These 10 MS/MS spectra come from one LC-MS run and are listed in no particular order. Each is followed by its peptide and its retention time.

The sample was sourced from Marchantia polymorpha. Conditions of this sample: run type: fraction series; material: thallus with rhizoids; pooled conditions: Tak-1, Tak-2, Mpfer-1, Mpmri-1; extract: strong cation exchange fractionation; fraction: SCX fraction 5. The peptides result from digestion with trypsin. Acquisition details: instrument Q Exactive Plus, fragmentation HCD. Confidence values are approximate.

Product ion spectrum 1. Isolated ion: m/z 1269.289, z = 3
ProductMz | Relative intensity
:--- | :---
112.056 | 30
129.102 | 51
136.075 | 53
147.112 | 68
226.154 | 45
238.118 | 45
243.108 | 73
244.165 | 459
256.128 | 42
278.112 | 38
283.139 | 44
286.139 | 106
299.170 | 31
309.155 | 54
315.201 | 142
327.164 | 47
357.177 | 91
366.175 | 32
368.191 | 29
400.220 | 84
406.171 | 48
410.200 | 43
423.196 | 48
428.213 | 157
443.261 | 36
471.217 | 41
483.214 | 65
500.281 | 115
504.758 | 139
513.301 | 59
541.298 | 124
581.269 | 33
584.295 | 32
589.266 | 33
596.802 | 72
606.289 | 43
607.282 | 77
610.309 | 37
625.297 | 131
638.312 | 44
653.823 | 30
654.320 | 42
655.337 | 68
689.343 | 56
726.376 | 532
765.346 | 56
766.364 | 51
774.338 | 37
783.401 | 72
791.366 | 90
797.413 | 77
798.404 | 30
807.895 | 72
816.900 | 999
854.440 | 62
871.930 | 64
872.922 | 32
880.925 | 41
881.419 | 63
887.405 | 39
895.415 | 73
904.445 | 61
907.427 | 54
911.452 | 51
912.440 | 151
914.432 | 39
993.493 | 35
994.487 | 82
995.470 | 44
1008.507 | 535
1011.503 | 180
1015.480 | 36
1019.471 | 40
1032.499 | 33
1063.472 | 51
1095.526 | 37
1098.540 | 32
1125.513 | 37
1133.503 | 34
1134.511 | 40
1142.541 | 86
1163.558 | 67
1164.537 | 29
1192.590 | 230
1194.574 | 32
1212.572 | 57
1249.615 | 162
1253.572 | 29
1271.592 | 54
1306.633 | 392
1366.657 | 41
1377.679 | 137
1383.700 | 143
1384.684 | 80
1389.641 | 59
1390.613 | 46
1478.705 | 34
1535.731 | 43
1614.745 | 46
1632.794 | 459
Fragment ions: 129.102 (y1-H2O); 136.075 (immonium Y); 147.112 (y1); 226.154 (y2-H2O); 238.118 (PGT-H2O internal); 243.108 (NQ internal); 244.165 (y2); 256.128 (PGT internal); 278.112 (YN internal); 283.139 (QPG internal); 286.139 (b3); 299.170 (ALN internal); 315.201 (y3); 327.164 (PGTA internal); 357.177 (b4); 400.220 (a5); 406.171 (YNQ internal); 410.200 (b5-H2O); 428.213 (b5); 443.261 (y5); 471.217 (NQEV internal); 500.281 (y6); 504.758 (y12++); 513.301 (a6); 541.298 (b6); 596.802 (y14++); 638.312 (b7-NH3); 653.823 (y16++); 654.320 (y16++ isotope); 655.337 (b7); 689.343 (y17++); 726.376 (y8); 766.364 (b8-NH3); 783.401 (b8); 797.413 (y9); 807.895 (y20-H2O++); 816.900 (y20++); 854.440 (y10); 871.930 (y21-H2O++); 880.925 (y21++); 881.419 (y21++ isotope); 895.415 (b9-NH3); 911.452 (y11); 912.440 (b9); 993.493 (b10-H2O); 994.487 (b10-NH3); 1008.507 (y12); 1011.503 (b10); 1019.471 (y23++); 1095.526 (y13); 1125.513 (b11-NH3); 1142.541 (b11); 1192.590 (y14); 1249.615 (y15); 1253.572 (b12-NH3); 1306.633 (y16); 1366.657 (b13-NH3); 1377.679 (y17); 1383.700 (b13); 1389.641 (y30-NH3++); 1478.705 (y18); 1535.731 (y19); 1632.794 (y20)
Sequence: DGIAALNQEVMQLGQSLYNQPGTAGGPSPGGAPEGGAAPK 99%
RT (min): 96.1

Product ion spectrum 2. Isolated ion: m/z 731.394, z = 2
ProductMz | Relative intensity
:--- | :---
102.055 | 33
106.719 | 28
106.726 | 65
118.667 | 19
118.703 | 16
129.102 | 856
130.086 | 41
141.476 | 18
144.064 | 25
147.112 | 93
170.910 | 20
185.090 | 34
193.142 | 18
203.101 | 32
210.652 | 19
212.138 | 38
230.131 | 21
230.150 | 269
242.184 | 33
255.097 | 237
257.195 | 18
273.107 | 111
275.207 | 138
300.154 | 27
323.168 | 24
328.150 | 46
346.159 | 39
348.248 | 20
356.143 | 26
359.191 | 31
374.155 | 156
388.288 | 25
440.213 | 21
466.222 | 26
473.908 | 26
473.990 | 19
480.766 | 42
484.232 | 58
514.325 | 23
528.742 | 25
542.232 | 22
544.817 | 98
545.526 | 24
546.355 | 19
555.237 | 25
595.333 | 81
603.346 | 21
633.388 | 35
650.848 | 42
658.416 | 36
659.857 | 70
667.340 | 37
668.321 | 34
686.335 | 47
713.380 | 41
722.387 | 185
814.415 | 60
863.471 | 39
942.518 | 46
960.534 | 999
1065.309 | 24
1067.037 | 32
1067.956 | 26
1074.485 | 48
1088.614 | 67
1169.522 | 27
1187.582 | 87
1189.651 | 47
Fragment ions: 102.055 (immonium E); 129.102 (y1-H2O); 130.086 (y1-NH3); 144.064 (b1); 147.112 (y1); 212.138 (TK-H2O internal); 230.150 (TK internal); 242.184 (LK internal); 255.097 (b2-H2O); 257.195 (y2-H2O); 273.107 (b2); 275.207 (y2); 328.150 (PTE internal); 346.159 (a3); 356.143 (b3-H2O); 359.191 (ETK internal); 374.155 (b3); 388.288 (y3); 480.766 (y9++); 484.232 (b4-H2O); 528.742 (b10-H2O++); 544.817 (y10++); 546.355 (y5); 595.333 (y11++); 633.388 (y6); 650.848 (y12-H2O++); 659.857 (y12++); 722.387 (precursor-H2O++); 863.471 (y8); 942.518 (y9-H2O); 960.534 (y9); 1074.485 (b10); 1088.614 (y10); 1187.582 (b11); 1189.651 (y11)
Sequence: (+42.01)-TETKPTESSALKK 99%
RT (min): 23.5

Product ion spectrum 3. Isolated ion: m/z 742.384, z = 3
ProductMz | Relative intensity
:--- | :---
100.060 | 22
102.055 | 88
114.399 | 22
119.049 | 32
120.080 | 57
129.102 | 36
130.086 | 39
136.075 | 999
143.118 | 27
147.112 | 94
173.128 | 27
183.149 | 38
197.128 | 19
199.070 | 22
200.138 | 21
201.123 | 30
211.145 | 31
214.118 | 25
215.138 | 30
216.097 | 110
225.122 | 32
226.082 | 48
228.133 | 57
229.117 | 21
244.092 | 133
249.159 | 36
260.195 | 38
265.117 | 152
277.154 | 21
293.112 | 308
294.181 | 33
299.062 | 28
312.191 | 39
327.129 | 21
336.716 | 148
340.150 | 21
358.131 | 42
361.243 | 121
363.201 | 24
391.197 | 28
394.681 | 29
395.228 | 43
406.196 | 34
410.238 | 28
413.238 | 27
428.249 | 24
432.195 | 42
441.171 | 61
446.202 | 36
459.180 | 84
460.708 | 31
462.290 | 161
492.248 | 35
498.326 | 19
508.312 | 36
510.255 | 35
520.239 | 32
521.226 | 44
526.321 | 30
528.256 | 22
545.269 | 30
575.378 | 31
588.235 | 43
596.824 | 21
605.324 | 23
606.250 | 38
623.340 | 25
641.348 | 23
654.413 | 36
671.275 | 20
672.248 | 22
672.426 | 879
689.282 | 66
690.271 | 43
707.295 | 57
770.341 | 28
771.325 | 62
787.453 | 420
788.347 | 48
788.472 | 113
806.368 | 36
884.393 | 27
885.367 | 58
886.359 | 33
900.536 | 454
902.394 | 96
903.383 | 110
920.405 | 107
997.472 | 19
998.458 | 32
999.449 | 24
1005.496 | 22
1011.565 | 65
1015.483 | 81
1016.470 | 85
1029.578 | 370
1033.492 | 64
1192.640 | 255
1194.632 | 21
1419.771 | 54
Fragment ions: 102.055 (immonium E); 120.080 (immonium F); 129.102 (y1-H2O); 130.086 (y1-NH3); 136.075 (immonium Y); 147.112 (y1); 173.128 (TV-CO internal); 183.149 (PL-CO internal); 197.128 (LT-H2O internal); 201.123 (TV internal); 211.145 (PL internal); 214.118 (VGG internal); 215.138 (LT internal); 216.097 (a2); 226.082 (b2-H2O); 228.133 (GGL internal); 229.117 (LD internal); 244.092 (b2); 249.159 (LY-CO internal); 260.195 (y2); 265.117 (YE-CO internal); 277.154 (LY internal); 293.112 (YE internal); 294.181 (PLT-H2O internal); 312.191 (PLT internal); 336.716 (y6++); 358.131 (b3); 361.243 (y3); 391.197 (GGLY internal); 406.196 (LYE internal); 413.238 (PLTT internal); 441.171 (b4-H2O); 459.180 (b4); 462.290 (y4); 521.226 (YELD internal); 526.321 (PLTTL internal); 575.378 (y5); 588.235 (b5-H2O); 596.824 (y10++); 606.250 (b5); 623.340 (y17+++); 654.413 (y6-H2O); 672.426 (y6); 689.282 (b6-H2O); 690.271 (b6-NH3); 707.295 (b6); 787.453 (y7); 788.347 (b7-H2O); 806.368 (b7); 900.536 (y8); 902.394 (b9-H2O); 903.383 (b9-NH3); 920.405 (b9); 1005.496 (a10); 1011.565 (y9-H2O); 1015.483 (b10-H2O); 1016.470 (b10-NH3); 1029.578 (y9); 1033.492 (b10); 1192.640 (y10); 1419.771 (y13)
Sequence: NENTFTVGGLYELDPLTTLK 99%
RT (min): 96.0

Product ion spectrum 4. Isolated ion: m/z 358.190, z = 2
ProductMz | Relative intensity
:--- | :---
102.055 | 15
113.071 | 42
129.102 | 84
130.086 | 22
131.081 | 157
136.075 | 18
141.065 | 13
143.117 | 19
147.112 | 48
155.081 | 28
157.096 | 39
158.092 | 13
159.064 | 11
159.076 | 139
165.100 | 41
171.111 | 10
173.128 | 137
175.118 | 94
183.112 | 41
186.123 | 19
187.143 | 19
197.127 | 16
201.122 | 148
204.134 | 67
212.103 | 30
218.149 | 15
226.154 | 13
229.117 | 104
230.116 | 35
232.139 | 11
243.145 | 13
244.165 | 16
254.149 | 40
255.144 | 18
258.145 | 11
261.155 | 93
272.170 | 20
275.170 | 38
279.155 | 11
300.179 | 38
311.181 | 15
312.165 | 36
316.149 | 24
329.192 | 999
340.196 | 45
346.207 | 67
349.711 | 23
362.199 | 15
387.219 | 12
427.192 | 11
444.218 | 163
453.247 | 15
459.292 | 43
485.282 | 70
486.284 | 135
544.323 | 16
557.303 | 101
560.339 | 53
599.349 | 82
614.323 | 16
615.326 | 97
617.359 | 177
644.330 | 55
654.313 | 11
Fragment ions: 131.081 (a2); 141.065 (b2-H2O); 155.081 (PG internal); 158.092 (y1-NH3); 159.076 (b2); 173.128 (SI-CO internal); 175.118 (y1); 183.112 (SI-H2O internal); 201.122 (SI internal); 229.117 (ID internal); 232.139 (y2); 244.165 (a3); 254.149 (b3-H2O); 279.155 (y5++); 311.181 (y3-H2O); 312.165 (y3-NH3); 316.149 (SID internal); 329.192 (y3); 427.192 (y4-NH3); 444.218 (y4); 557.303 (y5); 644.330 (y6)
Sequence: ASIDPGR 99%
Likely interfering peptide: VGTLAGAK (2+), giving 147.112 (y1); 157.096 (b2); 218.149 (y2); 258.145 (b3); 275.170 (y3); 346.207 (y4); 459.292 (y5); 560.339 (y6); 617.359 (y7)
RT (min): 13.3

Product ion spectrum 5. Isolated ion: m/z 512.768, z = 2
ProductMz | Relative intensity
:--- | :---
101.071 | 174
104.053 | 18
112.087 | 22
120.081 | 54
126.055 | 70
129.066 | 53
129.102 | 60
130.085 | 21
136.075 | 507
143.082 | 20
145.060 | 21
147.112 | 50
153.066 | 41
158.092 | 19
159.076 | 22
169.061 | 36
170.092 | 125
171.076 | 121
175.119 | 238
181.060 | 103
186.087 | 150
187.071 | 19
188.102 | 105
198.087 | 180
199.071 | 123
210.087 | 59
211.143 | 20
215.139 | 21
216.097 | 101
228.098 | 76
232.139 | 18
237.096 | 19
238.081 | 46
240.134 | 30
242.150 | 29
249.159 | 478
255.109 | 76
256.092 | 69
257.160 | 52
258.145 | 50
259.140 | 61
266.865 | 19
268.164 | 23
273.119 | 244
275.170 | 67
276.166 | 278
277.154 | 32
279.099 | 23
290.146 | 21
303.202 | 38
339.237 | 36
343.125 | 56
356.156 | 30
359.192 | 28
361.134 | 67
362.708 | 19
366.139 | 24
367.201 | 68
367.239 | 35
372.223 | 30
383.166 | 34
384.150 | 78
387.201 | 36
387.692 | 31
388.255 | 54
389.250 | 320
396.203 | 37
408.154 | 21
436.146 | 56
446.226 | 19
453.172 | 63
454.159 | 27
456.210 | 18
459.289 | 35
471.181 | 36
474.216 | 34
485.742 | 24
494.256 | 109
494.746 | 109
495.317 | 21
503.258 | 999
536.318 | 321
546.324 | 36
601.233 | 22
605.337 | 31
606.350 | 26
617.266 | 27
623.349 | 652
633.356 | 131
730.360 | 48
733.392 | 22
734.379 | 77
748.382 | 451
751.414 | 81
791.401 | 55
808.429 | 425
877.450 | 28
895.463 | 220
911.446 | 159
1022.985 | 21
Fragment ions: 101.071 (immonium Q); 129.102 (y1-H2O); 130.085 (y1-NH3); 136.075 (immonium Y); 147.112 (y1); 249.159 (a2); 257.160 (y2-H2O); 258.145 (y2-NH3); 275.170 (y2); 277.154 (b2); 359.192 (SSAL internal); 361.134 (DSSA internal); 388.255 (y3); 459.289 (y4); 546.324 (y5); 633.356 (y6); 748.382 (y7); 911.446 (y8)
Sequence: LYDSSALQK 99%
Likely interfering peptide: QSGQSFLTR (2+), giving 175.119 (y1); 216.097 (b2); 273.119 (b3); 276.166 (y2); 389.250 (y3); 536.318 (y4); 623.349 (y5); 808.429 (y7); 895.463 (y8)
RT (min): 36.0

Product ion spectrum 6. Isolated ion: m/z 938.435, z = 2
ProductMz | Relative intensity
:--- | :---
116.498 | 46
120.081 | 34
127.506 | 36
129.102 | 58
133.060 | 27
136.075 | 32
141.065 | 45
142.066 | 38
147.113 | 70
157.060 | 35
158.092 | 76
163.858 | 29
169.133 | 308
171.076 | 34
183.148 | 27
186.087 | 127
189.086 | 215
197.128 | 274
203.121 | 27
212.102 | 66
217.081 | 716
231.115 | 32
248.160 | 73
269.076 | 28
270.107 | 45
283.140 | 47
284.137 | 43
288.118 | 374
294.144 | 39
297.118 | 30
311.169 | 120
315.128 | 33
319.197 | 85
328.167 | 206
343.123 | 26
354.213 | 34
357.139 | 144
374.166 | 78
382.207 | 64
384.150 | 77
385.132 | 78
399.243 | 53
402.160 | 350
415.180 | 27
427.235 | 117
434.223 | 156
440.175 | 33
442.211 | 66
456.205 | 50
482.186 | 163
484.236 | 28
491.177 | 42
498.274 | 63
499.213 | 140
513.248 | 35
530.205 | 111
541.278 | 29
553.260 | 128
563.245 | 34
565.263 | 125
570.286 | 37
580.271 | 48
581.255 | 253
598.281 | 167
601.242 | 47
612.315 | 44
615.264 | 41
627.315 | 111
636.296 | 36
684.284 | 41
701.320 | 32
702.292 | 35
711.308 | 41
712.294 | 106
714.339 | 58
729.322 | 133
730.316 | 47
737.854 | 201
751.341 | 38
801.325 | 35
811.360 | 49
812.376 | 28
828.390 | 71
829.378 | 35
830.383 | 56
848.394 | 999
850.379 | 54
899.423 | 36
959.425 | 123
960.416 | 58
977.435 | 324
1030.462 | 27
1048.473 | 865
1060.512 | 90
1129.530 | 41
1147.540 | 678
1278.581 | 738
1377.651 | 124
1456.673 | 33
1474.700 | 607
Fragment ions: 129.102 (y1-H2O); 147.113 (y1); 158.092 (AN-CO internal); 169.133 (PV-CO internal); 186.087 (AN internal); 189.086 (a2); 197.128 (PV internal); 203.121 (VM-CO internal); 212.102 (NP internal); 217.081 (b2); 231.115 (VM internal); 248.160 (y2); 270.107 (b3-H2O); 283.140 (ANP internal); 284.137 (PW internal); 288.118 (b3); 297.118 (EAN-H2O internal); 311.169 (NPV internal); 315.128 (EAN internal); 319.197 (y3); 328.167 (PVM internal); 374.166 (a4); 382.207 (ANPV internal); 384.150 (b4-H2O); 385.132 (b4-NH3); 402.160 (b4); 415.180 (PWM internal); 427.235 (PVMV internal); 434.223 (y4); 442.211 (NPVM internal); 482.186 (b5-NH3); 498.274 (PVMVA internal); 499.213 (b5); 530.205 (PWMD internal); 565.263 (y5); 570.286 (a6); 580.271 (b6-H2O); 581.255 (b6-NH3); 598.281 (b6); 601.242 (PWMDA internal); 627.315 (PVMVAE internal); 702.292 (PWMDAT internal); 711.308 (b7-H2O); 712.294 (b7-NH3); 729.322 (b7); 737.854 (y13++); 751.341 (y6); 811.360 (b8-NH3); 828.390 (b8); 848.394 (y7); 899.423 (b9); 959.425 (y8-H2O); 960.416 (y8-NH3); 977.435 (y8); 1030.462 (y9-H2O); 1048.473 (y9); 1129.530 (y10-H2O); 1147.540 (y10); 1278.581 (y11); 1377.651 (y12); 1474.700 (y13)
Sequence: SEANPVMVAEPWMDATK 99%
RT (min): 83.5

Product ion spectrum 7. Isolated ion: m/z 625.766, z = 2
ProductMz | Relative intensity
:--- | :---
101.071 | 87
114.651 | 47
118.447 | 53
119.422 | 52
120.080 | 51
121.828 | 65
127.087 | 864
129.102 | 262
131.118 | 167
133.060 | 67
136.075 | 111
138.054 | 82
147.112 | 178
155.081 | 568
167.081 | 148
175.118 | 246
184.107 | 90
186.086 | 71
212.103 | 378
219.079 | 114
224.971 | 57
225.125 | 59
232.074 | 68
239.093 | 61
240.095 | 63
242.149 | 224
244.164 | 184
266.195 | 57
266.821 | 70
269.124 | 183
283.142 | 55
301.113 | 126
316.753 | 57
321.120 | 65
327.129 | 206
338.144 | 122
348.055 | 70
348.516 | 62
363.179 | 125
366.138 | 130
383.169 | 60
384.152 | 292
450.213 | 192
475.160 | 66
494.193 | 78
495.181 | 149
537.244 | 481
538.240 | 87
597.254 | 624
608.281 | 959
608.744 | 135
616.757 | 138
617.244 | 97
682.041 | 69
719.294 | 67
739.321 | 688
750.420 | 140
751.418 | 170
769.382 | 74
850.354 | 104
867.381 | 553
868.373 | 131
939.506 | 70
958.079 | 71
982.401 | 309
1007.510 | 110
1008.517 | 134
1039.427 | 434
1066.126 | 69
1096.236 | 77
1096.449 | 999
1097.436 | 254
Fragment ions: 101.071 (immonium Q); 127.087 (a2); 155.081 (b2); 175.118 (y1); 184.107 (a3); 212.103 (b3); 269.124 (b4); 301.113 (GDQ internal); 327.129 (PGGD internal); 363.179 (y3); 366.138 (b5-H2O); 384.152 (b5); 450.213 (y4); 495.181 (b6-NH3); 537.244 (y5); 597.254 (y12++); 608.281 (y6); 616.757 (precursor-H2O++); 739.321 (y7); 850.354 (y8-NH3); 867.381 (y8); 982.401 (y9); 1039.427 (y10); 1096.449 (y11)
Sequence: GPGGDQMASSGMR 99%
RT (min): 27.0

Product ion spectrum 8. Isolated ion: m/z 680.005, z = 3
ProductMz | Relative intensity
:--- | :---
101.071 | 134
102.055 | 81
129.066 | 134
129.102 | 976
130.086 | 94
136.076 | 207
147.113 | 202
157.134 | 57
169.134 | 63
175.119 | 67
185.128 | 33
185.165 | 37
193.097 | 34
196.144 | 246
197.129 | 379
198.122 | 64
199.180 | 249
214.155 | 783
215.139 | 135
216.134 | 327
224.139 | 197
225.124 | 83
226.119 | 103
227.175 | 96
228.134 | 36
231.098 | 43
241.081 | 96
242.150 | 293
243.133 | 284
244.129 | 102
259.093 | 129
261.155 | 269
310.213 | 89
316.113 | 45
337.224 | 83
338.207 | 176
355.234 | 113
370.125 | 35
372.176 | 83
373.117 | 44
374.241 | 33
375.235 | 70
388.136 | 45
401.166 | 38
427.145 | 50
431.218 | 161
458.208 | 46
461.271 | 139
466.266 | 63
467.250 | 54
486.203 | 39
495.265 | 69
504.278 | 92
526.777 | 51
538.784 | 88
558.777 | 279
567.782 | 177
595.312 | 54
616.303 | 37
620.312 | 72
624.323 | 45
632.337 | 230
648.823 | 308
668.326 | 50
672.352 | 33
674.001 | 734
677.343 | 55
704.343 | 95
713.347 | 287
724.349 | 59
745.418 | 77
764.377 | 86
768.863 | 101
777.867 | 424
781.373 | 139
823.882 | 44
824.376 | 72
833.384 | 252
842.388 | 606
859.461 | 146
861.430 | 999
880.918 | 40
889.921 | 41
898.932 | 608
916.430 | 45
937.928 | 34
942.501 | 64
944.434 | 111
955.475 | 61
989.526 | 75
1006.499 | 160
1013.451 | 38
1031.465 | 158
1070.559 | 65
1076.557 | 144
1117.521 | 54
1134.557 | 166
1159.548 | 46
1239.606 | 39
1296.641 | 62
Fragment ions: 101.071 (a1); 102.055 (immonium E); 129.102 (y1-H2O); 130.086 (y1-NH3); 136.076 (immonium Y); 147.113 (y1); 198.122 (SK-H2O internal); 214.155 (a2); 215.139 (IE-CO internal); 216.134 (SK internal); 224.139 (b2-H2O); 225.124 (b2-NH3); 228.134 (LN internal); 231.098 (EE-CO internal); 241.081 (EE-H2O internal); 242.150 (b2); 243.133 (IE internal); 244.129 (y2-NH3); 259.093 (EE internal); 261.155 (y2); 316.113 (EEG internal); 337.224 (b3-H2O); 338.207 (b3-NH3); 355.234 (b3); 370.125 (EEE-H2O internal); 372.176 (IEE internal); 374.241 (y3); 388.136 (EEE internal); 401.166 (PSSE internal); 431.218 (y8++); 461.271 (y4); 466.266 (b4-H2O); 467.250 (b4-NH3); 495.265 (y9++); 538.784 (y10++); 595.312 (b5-H2O); 620.312 (y11++); 648.823 (y12++); 674.001 (precursor-H2O+++); 677.343 (y6); 704.343 (y13-H2O++); 713.347 (y13++); 724.349 (b6-H2O); 764.377 (y7); 768.863 (y14-H2O++); 777.867 (y14++); 781.373 (b7-H2O); 823.882 (b15-H2O++); 824.376 (b15-NH3++); 833.384 (y15-H2O++); 842.388 (y15++); 861.430 (y8); 880.918 (b16-NH3++); 889.921 (y16-H2O++); 898.932 (y16++); 937.928 (b17-NH3++); 944.434 (b8-H2O); 955.475 (y17++); 989.526 (y9); 1031.465 (b9-H2O); 1076.557 (y10); 1296.641 (y12)
Sequence: QIIEEEGYSKPSSESLNK 99%
Likely interfering peptide: IIQM(+15.99)NIQETVR (2+), giving 175.119 (y1); 227.175 (b2); 375.235 (y3); 504.278 (y4); 632.337 (y5); 745.418 (y6); 859.461 (y7); 1006.499 (y8); 1134.557 (y9)
RT (min): 47.6

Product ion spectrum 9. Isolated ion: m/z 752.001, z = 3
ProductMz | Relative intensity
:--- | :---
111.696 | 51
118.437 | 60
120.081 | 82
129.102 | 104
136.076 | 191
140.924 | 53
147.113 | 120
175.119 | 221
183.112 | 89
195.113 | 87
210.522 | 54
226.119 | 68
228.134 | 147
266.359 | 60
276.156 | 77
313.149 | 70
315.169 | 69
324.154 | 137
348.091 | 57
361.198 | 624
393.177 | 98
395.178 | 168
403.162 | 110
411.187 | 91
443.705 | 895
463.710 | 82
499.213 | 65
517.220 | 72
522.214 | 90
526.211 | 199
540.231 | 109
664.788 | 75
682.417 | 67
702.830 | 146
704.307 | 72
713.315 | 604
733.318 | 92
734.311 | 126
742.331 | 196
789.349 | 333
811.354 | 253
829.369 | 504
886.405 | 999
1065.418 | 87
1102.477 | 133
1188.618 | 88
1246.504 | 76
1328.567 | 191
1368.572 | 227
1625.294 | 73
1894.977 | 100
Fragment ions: 175.119 (y1); 195.113 (PP internal); 226.119 (b2-H2O); 313.149 (SPGA internal); 315.169 (b3); 324.154 (PPE internal); 361.198 (y2); 395.178 (y6++); 411.187 (SPPE internal); 443.705 (y7++); 463.710 (b10++); 499.213 (b5-H2O); 517.220 (b5); 526.211 (PPESD internal); 540.231 (PPESE internal); 664.788 (y11++); 704.307 (y12-H2O++); 713.315 (y12++); 733.318 (b15++); 742.331 (b8); 789.349 (y6); 811.354 (b9-H2O); 829.369 (b9); 886.405 (y7); 1102.477 (y9); 1328.567 (y11); 1368.572 (b14)
Sequence: KDADSPGASPPESEPPESDWR 99%
RT (min): 49.9

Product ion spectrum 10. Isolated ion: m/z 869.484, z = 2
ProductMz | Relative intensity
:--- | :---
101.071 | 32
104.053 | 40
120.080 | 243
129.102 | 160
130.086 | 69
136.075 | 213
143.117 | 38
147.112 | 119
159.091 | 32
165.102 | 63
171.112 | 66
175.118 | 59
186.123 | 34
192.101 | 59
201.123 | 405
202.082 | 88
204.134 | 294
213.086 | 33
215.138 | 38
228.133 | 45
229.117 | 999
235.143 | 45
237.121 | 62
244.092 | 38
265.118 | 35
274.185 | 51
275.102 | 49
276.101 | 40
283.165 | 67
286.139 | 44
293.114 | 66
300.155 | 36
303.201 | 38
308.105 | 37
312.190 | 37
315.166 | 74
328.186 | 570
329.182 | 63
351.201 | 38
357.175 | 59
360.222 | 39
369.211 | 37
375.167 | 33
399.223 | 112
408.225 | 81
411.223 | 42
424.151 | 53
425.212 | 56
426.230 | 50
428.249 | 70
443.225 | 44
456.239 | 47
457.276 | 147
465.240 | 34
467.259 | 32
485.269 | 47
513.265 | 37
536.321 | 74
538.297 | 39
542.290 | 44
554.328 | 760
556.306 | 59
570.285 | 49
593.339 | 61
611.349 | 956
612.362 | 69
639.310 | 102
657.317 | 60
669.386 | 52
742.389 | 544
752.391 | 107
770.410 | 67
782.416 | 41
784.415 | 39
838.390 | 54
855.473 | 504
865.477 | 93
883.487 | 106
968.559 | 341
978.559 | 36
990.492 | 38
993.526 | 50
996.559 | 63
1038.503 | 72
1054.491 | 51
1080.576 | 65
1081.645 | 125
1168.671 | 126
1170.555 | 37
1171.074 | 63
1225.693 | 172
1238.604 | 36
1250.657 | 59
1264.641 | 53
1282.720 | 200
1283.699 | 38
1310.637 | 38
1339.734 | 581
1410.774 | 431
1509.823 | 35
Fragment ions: 104.053 (immonium M); 129.102 (y1-H2O); 130.086 (y1-NH3); 143.117 (VA-CO internal); 147.112 (y1); 171.112 (VA internal); 186.123 (y2-H2O); 201.123 (a2); 202.082 (GGS internal); 204.134 (y2); 228.133 (VAG internal); 229.117 (b2); 303.201 (y3); 315.166 (GGSL internal); 328.186 (b3); 351.201 (PPGV internal); 360.222 (y4); 399.223 (b4); 408.225 (PPGVG internal); 428.249 (a5); 456.239 (b5); 457.276 (y5); 485.269 (a6); 513.265 (b6); 542.290 (a7); 554.328 (y6); 570.285 (b7); 611.349 (y7); 639.310 (b8-H2O); 657.317 (b8); 742.389 (y8); 752.391 (b9-H2O); 770.410 (b9); 855.473 (y9); 865.477 (b10-H2O); 883.487 (b10); 968.559 (y10); 978.559 (b11-H2O); 996.559 (b11); 1081.645 (y11); 1168.671 (y12); 1225.693 (y13); 1282.720 (y14); 1339.734 (y15); 1410.774 (y16)
Sequence: DLVAGGGSLLLMGPPGVGK 99%
RT (min): 89.9